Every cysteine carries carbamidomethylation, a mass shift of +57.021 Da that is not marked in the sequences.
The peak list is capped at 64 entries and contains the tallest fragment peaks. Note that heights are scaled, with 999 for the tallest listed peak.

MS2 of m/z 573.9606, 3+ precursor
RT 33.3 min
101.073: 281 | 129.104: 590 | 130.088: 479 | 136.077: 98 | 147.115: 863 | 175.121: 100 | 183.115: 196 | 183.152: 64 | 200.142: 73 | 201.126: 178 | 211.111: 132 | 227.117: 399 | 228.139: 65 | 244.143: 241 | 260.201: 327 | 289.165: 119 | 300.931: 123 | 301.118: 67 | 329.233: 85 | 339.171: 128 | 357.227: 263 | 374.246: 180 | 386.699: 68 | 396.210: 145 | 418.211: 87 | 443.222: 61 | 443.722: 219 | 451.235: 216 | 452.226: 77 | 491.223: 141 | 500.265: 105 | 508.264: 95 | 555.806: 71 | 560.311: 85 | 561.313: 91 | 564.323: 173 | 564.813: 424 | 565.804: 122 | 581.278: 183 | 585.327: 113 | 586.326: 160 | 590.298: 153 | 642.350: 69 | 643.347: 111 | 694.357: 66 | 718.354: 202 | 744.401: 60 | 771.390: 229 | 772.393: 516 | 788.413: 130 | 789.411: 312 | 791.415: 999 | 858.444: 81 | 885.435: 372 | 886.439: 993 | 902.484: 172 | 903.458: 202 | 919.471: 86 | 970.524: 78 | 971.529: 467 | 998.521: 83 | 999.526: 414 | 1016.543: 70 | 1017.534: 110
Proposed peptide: DGTVRPNYVQVSDNR (0.90)
Molecular formula: C71H114N24O26
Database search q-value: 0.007
Stretches of unproven order: D1-Y8, S12-D13
Peak labels: 101.073: imm(Q), 136.077: imm(Y), 175.121: y1, 289.165: y2, 443.222: b8-H2O++, 452.226: b8++, 491.223: y4, 590.298: y5, 718.354: y6, 885.435: b8-H2O
Probable second peptide in the scan: SRIPMGENLK (2+, m/z 572.82): 147.115: y1, 244.143: b2, 260.201: y2, 357.227: b3, 374.246: y3, 560.311: y5, 585.327: b5, 642.350: b6, 771.390: b7, 788.413: y7, 998.521: b9

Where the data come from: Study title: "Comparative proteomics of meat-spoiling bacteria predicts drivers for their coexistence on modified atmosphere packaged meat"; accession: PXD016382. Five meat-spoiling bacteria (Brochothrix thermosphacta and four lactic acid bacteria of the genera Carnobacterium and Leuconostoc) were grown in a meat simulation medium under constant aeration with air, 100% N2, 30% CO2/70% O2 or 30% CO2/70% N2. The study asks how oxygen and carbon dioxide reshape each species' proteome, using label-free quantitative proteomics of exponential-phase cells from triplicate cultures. Conditions of this sample: material: bacterial cells; medium: meat simulation medium; time: exponential growth phase. Digestion: trypsin. Peptides were fragmented with HCD and the spectra were recorded on Q Exactive HF-X.